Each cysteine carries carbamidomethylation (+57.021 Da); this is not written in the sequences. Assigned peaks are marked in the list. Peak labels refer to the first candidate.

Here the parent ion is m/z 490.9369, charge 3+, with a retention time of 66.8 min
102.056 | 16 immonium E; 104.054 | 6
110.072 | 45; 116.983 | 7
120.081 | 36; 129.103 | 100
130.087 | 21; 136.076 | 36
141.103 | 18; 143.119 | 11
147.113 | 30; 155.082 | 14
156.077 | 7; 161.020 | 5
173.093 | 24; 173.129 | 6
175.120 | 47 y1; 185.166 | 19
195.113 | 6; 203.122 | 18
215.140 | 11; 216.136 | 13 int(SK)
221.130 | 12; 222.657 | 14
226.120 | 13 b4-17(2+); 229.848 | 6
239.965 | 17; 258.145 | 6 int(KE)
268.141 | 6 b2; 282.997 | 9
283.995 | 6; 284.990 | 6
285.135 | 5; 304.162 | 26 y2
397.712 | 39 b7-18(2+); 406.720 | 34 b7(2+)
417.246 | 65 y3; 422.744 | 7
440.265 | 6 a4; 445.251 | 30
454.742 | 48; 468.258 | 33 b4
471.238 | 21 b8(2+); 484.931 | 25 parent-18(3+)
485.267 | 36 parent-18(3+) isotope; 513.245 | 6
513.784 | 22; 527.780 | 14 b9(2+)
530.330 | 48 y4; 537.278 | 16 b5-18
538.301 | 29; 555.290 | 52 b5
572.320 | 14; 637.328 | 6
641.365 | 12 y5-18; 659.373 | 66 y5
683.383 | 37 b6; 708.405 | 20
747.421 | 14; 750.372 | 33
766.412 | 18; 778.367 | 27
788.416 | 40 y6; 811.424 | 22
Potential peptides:
1. [Gln->pyro-Glu]-QRSISKEEILER: 0.99
Elemental formula: C62H107N19O22
Monoisotopic mass: 1469.7838 Da
Precursor mass error: +3.4 ppm
Explained intensity: 46%
Protein's organism: Mus musculus

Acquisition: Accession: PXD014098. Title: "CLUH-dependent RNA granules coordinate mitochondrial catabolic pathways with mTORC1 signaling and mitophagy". Sample species: Mus musculus. Recorded for this sample: material: primary hepatocytes; genotype: liver-specific Cluh knockout. The protease used was trypsin. Peptides were fragmented with HCD and the spectra were recorded on Q Exactive.